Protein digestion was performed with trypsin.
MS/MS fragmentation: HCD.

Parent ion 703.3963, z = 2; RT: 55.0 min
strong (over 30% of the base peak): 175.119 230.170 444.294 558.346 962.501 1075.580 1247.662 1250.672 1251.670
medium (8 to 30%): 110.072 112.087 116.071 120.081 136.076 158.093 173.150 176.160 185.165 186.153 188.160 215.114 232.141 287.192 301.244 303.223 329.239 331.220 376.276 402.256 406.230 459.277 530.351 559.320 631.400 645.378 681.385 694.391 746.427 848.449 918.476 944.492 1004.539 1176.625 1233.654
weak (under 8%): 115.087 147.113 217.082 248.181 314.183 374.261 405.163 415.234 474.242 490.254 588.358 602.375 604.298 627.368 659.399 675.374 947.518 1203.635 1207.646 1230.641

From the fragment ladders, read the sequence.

Precursor m/z = 703.3963, charge = 2+, neutral mass = 1404.778 Da.

Reading from the C-terminal end, the y series starts at water plus a proton (19.018):
y1 175.119: +156.101 = R
y2 232.141: +57.022 = G
y4 444.294: +212.153 = a gap consistent with L/I + V
y5 559.320: +115.026 = D
y(n) 848.449: +289.129 = a stretch that the mass alone does not identify
y(n) 947.518: +99.069 = V
y(n) 1004.539: +57.021 = G
MH+ exceeds the last y ion by 401.25, corresponding to a gap consistent with A + T, after taking off the terminal +229.16

Beginning at a proton (1.007), read the b ions from the N-terminus:
b1 331.220: +330.213 = T with the terminal +229.16
b2 402.256: +71.036 = A
b3 459.277: +57.021 = G
b4 558.346: +99.069 = V
b5 645.378: +87.032 = S
b6 746.427: +101.049 = T
b8 962.501: +216.074 = a gap consistent with D + T, or E + S
b9 1075.580: +113.079 = L/I
Taking water and the last b ion from MH+ leaves 312.19 = perhaps R + R

Between the cleavages of b 746.427 and y 559.320, by the precursor mass: 101.05 = T
Between the cleavages of b 1075.580 and y 232.141, by the precursor mass: 99.07 = V

The spectrum matches [TMT6plex]-TAGVSTTDLVGR, whose calculated mass is 1404.778 Da. Note that the steps do not separate L from I.

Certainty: very high
Peak labels: 112.087 = imm. R-NH3, 158.093 = y1-NH3, 175.119 = y1, 215.114 = y2-NH3, 217.082 = internal TD, 230.170 = whole tag, 232.141 = y2, 303.223 = a1, 314.183 = y3-NH3, 331.220 = b1, 374.261 = a2, 402.256 = b2, 405.163 = internal STTD, 444.294 = y4, 459.277 = b3, 530.351 = a4, 558.346 = b4, 559.320 = y5, 627.368 = b5-H2O, 645.378 = b5, 694.391 = precursor-H2O(2+), 746.427 = b6, 848.449 = y8, 944.492 = b8-H2O, 947.518 = y9, 962.501 = b8, 1004.539 = y10, 1075.580 = b9